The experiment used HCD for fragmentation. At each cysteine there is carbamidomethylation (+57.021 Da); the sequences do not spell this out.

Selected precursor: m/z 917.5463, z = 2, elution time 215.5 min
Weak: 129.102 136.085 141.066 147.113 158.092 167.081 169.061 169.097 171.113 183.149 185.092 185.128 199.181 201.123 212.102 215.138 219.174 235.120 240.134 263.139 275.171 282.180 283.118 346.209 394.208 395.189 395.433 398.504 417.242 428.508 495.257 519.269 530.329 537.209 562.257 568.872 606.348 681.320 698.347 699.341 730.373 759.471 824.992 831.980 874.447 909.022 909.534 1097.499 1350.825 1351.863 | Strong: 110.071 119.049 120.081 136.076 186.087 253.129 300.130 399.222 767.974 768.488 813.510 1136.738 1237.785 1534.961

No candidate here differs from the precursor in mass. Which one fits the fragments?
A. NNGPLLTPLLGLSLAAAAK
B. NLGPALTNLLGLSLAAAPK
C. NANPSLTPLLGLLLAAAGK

The answer is C, NANPSLTPLLGLLLAAAGK. Matching b and y ions: 1 for A, 1 for B and 15 for C.

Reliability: very high
Peak identities:
- y1-H2O, 129.102
- y1, 147.113
- a2, 158.092
- int(PS-H2O), 167.081
- b2-NH3, 169.061
- int(LG), 171.113
- int(PS), 185.092
- int(LA), 185.128
- b2, 186.087
- int(SL), 201.123
- int(NP), 212.102
- int(LT), 215.138
- y3, 275.171
- b3, 300.130
- y4, 346.209
- int(PSLT), 399.222
- y5, 417.242
- y6, 530.329
- y12++, 568.872
- b7-NH3, 681.320
- b7, 698.347
- y16-NH3++, 759.471
- y16++, 767.974
- y9, 813.510
- y17++, 824.992
- prec-NH3++, 909.022
- y12, 1136.738
- y13, 1237.785
- y16, 1534.961